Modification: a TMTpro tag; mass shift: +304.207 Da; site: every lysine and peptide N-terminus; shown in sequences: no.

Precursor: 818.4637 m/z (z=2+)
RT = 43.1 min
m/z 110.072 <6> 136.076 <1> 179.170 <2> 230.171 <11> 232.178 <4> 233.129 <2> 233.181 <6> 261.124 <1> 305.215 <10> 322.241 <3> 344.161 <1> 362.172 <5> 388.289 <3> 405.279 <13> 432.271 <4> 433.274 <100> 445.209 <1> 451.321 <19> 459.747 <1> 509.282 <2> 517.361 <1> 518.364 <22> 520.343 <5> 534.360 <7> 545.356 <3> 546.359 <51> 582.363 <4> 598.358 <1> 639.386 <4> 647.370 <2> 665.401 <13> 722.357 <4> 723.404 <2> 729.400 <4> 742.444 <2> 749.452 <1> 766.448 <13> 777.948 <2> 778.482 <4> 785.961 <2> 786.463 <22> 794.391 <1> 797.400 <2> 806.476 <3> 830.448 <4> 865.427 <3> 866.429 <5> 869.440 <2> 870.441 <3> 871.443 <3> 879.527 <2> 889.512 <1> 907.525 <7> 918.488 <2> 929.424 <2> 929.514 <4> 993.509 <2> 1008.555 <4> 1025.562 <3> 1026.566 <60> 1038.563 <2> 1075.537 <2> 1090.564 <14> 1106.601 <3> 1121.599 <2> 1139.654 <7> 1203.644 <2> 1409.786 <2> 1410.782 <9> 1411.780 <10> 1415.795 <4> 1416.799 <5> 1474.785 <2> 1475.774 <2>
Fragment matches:
| m/z | ion |
|---|---|
| 136.076 | imm. Y |
| 233.129 | int PY-CO |
| 261.124 | int PY |
| 305.215 | whole tag |
| 344.161 | int PYT-H2O |
| 362.172 | int PYT |
| 405.279 | a1 |
| 433.274 | b1 |
| 451.321 | y1 |
| 518.364 | a2 |
| 534.360 | y2-CH4SO |
| 546.359 | b2 |
| 598.358 | y2 |
| 665.401 | y3-CH4SO |
| 729.400 | y3 |
| 766.448 | y4-CH4SO |
| 778.482 | a4 |
| 786.463 | precursor-CH4SO++ |
| 806.476 | b4 |
| 830.448 | y4 |
| 879.527 | a5 |
| 889.512 | b5-H2O |
| 907.525 | b5 |
| 929.514 | y5-CH4SO |
| 993.509 | y5 |
| 1026.566 | y6-CH4SO |
| 1038.563 | b6 |
| 1090.564 | y6 |
| 1121.599 | b7-CH4SO |
| 1139.654 | y7-CH4SO |
| 1203.644 | y7 |
First choice: QIPYTMM(+15.99)K
Confidence: 70%
Other contenders: QIPYTM(+15.99)MK (prob. 30%)
Protein's organism: Mus musculus
Observed mass: 1634.913 Da

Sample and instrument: Species sampled: Mus musculus. Recorded for this sample: material: heart tissue; fraction: 31. Proteolytic enzyme: trypsin. The spectra come from Q Exactive HF, and fragmentation was by HCD.